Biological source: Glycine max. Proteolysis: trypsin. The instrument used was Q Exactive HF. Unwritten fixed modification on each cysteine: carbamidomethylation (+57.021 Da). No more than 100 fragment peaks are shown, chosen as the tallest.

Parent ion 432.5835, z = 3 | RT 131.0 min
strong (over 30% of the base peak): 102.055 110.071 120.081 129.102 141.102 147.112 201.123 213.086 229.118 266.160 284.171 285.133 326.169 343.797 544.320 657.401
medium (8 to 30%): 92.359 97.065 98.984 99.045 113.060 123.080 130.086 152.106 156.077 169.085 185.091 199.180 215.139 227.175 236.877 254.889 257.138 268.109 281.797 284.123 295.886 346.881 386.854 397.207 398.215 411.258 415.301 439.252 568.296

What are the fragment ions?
{"y1": 147.112, "y2": 284.171, "y4": 544.320, "y5": 657.401, "b3": 284.123, "b4": 397.207, "y1-H2O": 129.102, "y1-NH3": 130.086, "y2-H2O": 266.160, "a2": 141.102, "PDL internal": 326.169, "LFH internal": 398.215, "PDLL internal": 439.252, "PDLLE internal": 568.296, "immonium E": 102.055, "immonium H": 110.071, "immonium F": 120.081}

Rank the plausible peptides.
APDLLELLFHK
Confidence: 99%